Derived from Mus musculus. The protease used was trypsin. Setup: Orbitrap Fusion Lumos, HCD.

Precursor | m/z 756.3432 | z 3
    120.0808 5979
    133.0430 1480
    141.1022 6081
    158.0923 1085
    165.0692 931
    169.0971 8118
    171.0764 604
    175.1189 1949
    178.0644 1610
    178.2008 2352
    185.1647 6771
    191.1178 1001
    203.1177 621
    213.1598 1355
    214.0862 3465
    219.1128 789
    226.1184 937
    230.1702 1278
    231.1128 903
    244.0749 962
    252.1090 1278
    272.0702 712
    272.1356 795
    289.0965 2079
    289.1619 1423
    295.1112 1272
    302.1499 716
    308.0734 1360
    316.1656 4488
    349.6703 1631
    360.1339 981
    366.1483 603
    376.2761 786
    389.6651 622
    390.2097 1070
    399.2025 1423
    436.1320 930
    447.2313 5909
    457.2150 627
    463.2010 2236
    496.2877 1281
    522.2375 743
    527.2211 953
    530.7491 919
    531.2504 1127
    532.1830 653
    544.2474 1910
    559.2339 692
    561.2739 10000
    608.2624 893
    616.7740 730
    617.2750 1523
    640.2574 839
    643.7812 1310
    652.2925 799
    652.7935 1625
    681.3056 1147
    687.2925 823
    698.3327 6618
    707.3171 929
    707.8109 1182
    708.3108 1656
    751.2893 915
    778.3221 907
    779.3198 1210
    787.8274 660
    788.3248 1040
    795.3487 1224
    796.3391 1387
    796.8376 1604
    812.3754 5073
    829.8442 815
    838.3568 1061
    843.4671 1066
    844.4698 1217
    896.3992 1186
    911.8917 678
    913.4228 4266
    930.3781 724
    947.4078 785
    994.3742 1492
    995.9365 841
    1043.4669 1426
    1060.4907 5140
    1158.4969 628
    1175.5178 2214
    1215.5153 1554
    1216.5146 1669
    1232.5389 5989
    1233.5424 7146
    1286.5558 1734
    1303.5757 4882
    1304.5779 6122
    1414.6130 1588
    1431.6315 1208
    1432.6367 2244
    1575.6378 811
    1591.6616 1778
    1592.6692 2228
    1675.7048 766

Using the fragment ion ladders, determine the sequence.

Given a precursor m/z of 756.3432 and a charge of 3+, the neutral mass equals 2266.008 Da.

y ions: C-terminus first, starting mass water plus a proton (19.018):
y1 175.1189: +156.1011 = R
y? 289.1619: +114.0430 = tentatively N, or G + G
y? 390.2097: +101.0478 = T
y? 447.2313: +57.0216 = G
y? 561.2739: +114.0426 = N
y? 698.3327: +137.0588 = H
y? 812.3754: +114.0427 = N
y? 913.4228: +101.0474 = T
y? 1060.4907: +147.0679 = F
y? 1175.5178: +115.0271 = D
y? 1232.5389: +57.0211 = G
y? 1303.5757: +71.0368 = A
y? 1431.6315: +128.0558 = Q
y? 1591.6616: +160.0301 = C(+57.02)
MH+ exceeds the last y ion by 675.35, corresponding to residues not identified by this step

Combined: [675.35]C(+57.02)QAGDFTNHNGT[114.0430]R. These steps give only the mass of each gap.

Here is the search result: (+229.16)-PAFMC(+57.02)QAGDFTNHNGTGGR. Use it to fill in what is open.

675.35 = (+229.16)-PAFM (calculated 675.362)
114.0430 = GG (calculated 114.043)
Its calculated mass is 2266.021 Da, and the precursor gives 2266.008.

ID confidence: very likely
Fragment ions:
120.0808 imm(F)
133.0430 imm(C(cam))
158.0923 y1-NH3
175.1189 y1
191.1178 internal-AF-CO
219.1128 internal-AF
230.1702 whole tag
252.1090 internal-NH
272.1356 y3-NH3
289.0965 internal-C(+57.02)Q
289.1619 y3
349.6703 y7++
360.1339 internal-C(+57.02)QA
390.2097 y4
447.2313 y5
457.2150 y9++
522.2375 y10-NH3++
530.7491 y10++
531.2504 y10++ isotope
544.2474 y6-NH3
561.2739 y6
608.2624 y12-NH3++
616.7740 y12++
643.7812 y13-NH3++
652.2925 y13++
681.3056 y7-NH3
698.3327 y7
707.3171 y14-H2O++
707.8109 y14-NH3++
708.3108 y14-NH3++ isotope
787.8274 y15-NH3++
788.3248 y15-NH3++ isotope
795.3487 y8-NH3
796.3391 y15++
796.8376 y15++ isotope
812.3754 y8
896.3992 y9-NH3
913.4228 y9
1043.4669 y10-NH3
1060.4907 y10
1158.4969 y11-NH3
1175.5178 y11
1215.5153 y12-NH3
1216.5146 y12-NH3 isotope
1232.5389 y12
1233.5424 y12 isotope
1286.5558 y13-NH3
1303.5757 y13
1304.5779 y13 isotope
1414.6130 y14-NH3
1431.6315 y14
1591.6616 y15
1592.6692 y15 isotope